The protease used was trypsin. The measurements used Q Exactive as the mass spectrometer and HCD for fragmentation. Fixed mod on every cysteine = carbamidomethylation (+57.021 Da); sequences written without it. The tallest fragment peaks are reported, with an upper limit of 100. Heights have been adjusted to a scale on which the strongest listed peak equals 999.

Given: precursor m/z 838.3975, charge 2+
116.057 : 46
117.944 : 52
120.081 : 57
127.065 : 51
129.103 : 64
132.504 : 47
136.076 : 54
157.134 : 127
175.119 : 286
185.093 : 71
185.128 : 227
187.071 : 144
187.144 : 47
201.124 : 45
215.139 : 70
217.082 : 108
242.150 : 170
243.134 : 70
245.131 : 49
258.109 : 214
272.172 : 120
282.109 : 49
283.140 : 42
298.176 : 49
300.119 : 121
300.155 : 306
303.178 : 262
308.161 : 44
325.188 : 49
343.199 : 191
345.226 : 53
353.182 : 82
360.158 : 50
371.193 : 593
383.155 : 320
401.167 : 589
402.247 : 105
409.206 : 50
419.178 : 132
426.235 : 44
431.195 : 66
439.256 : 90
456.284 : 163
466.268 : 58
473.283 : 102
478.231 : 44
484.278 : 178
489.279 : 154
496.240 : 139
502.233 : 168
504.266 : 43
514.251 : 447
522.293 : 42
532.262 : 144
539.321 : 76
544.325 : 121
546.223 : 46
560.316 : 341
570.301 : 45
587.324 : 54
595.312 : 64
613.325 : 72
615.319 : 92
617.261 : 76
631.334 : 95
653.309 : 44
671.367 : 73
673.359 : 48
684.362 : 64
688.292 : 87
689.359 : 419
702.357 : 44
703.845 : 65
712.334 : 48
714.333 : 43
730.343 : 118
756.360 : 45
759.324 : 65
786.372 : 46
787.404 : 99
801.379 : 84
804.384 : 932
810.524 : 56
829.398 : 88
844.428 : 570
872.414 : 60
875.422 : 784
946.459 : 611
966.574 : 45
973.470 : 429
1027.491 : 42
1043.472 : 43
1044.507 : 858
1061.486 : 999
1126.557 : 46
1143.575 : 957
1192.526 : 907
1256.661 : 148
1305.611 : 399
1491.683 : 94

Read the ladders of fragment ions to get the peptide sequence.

Precursor (2+) at m/z 838.3975: neutral mass 1674.780 Da.

Here is the y series, read from the C-terminus and starting from water plus a proton (19.018):
y1 175.119: +156.101 = R
y3 345.226: +170.107 = a mass that would fit A + V, or G + L/I
y5 489.279: +144.053 = a mass that would fit G + S
y6 560.316: +71.037 = A
y7 689.359: +129.043 = E
y8 804.384: +115.025 = a mass that would fit D
y9 875.422: +71.038 = A
y10 946.459: +71.037 = A
y11 1061.486: +115.027 = D
y12 1192.526: +131.040 = M
y13 1305.611: +113.085 = L/I
y? 1491.683: +186.072 = a mass that would fit W, or A + D, or E + G
Gap between the last y ion and the whole peptide (MH+): 184.10 = a mass that would fit A + L/I, or P + S

b series read N-terminus first; origin at a proton (1.007):
b2 185.128: +184.121 = a mass that would fit A + L/I
b3 242.150: +57.022 = G
b4 371.193: +129.043 = E
b5 484.278: +113.085 = L/I
b6 615.319: +131.041 = M
b7 730.343: +115.024 = D
b8 801.379: +71.036 = A
b9 872.414: +71.035 = A

Sequence with mass gaps: [gap 184.121]GELMDAA[gap 115.025]EA[gap 144.053][gap 170.107]R. I and L are not distinguished.

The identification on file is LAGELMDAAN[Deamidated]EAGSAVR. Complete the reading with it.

184.121 = LA (calculated 184.121)
115.025 = N[Deamidated] (calculated 115.027)
144.053 = GS (calculated 144.053)
170.107 = AV (calculated 170.106)
The whole peptide comes to 1674.788 Da, against 1674.780 measured.

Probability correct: 90%
Fragment assignments: 157.134 is a2, 175.119 is y1, 185.128 is b2, 187.071 is int GE, 215.139 is int EL-CO, 242.150 is b3, 243.134 is int EL, 245.131 is int LM, 258.109 is int AGE, 300.155 is int GEL, 343.199 is a4, 345.226 is y3, 353.182 is b4-H2O, 360.158 is int LMD, 371.193 is b4, 431.195 is int GELM, 456.284 is a5, 466.268 is b5-H2O, 484.278 is b5, 489.279 is y5, 560.316 is y6, 587.324 is a6, 615.319 is b6, 653.309 is y13++, 689.359 is y7, 712.334 is b7-H2O, 730.343 is b7, 786.372 is y8-H2O, 801.379 is b8, 804.384 is y8, 829.398 is precursor-H2O++, 844.428 is a9, 872.414 is b9, 875.422 is y9, 946.459 is y10, 1043.472 is y11-H2O, 1061.486 is y11, 1192.526 is y12, 1305.611 is y13, 1491.683 is y15